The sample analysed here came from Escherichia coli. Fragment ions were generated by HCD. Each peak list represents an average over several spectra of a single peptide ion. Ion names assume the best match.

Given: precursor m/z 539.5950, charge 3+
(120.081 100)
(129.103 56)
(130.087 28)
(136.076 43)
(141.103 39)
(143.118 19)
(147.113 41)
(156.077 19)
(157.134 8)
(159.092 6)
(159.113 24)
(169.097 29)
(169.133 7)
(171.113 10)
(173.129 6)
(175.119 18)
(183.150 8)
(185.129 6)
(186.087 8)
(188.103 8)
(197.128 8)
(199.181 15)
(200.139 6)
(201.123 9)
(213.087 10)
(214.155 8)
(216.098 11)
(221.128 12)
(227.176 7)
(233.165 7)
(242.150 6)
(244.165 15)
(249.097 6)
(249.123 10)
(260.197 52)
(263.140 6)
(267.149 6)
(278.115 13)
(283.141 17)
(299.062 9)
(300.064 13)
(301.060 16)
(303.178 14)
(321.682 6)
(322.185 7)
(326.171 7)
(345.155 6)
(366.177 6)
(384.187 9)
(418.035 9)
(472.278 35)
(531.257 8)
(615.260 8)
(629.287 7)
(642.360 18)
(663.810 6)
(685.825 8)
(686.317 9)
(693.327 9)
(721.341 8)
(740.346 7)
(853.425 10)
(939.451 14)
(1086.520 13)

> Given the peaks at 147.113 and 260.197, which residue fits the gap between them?
They sit 113.084 apart, and that matches leucine or isoleucine (L/I) (residue mass 113.084).

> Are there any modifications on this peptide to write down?
No, none.

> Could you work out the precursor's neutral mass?
1615.763 Da, which is the difference m/z − 1.00728 multiplied by 3.

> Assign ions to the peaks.
F immonium: 120.081
y1-H2O+: 129.103
y1-NH3+: 130.087
a2+: 141.103
y1+: 147.113
b2+: 169.097
internal-AN: 186.087
internal-NT-CO: 188.103
internal-PD: 213.087
internal-NT: 216.098
internal-TF-CO: 221.128
internal-TF: 249.123
y2+: 260.197
b3+: 283.141
internal-PDL: 326.171
b4-H2O+: 366.177
b4+: 384.187
y4+: 472.278
b5+: 531.257
y8+: 939.451
y9+: 1086.520

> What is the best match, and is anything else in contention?
PANTFFSDQHPDLK (0.99)

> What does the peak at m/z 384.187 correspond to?
Peak m/z 384.187 -> b4+: the first 4 residues (PANT), charge 1+.

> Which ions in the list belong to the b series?
b2, b3, b4 and b5.